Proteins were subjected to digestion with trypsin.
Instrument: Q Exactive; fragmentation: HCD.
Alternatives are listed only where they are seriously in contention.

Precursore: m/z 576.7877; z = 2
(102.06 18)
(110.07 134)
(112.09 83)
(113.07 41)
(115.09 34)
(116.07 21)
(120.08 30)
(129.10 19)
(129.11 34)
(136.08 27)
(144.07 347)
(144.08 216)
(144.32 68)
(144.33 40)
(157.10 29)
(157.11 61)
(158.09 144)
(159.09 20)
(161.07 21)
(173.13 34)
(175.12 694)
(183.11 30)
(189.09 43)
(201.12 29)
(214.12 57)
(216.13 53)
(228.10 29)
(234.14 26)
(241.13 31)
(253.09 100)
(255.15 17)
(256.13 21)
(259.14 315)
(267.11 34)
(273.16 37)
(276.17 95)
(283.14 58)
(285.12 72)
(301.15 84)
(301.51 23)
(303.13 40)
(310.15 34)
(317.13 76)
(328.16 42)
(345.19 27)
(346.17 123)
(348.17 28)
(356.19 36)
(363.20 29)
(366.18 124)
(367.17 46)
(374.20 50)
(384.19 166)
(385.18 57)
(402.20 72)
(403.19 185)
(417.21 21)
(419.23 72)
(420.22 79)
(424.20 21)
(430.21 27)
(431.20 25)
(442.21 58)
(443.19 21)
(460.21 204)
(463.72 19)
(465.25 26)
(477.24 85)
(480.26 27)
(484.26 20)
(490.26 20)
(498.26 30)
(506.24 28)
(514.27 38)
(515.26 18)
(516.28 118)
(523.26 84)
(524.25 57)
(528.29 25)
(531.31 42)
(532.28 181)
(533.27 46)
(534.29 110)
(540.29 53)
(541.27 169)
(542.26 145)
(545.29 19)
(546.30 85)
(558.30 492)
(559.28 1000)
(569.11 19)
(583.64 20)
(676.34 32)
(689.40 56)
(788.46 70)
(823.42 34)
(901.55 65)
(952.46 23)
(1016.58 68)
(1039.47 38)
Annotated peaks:
102.06,immonium E
120.08,immonium F
129.10,y1-H2O
159.09,immonium W
173.13,a2
183.11,b2-H2O
201.12,b2
216.13,y2-H2O
234.14,y2
477.24,b4
490.26,y4
676.34,y5
823.42,y6
952.46,y7
1039.47,y8
Best match: LSEFWQQSK [0.90]
PTMs: none; Formula: C53H77N13O16; Calculated monoisotopic mass: 1151.5611 Da; Error: -0.2 ppm; Bonds covered: 6 of 8; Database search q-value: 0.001; Organism: Gallus gallus; Precursor neutral mass: 1151.561 Da; Order not fixed by the main ion series: S8-K9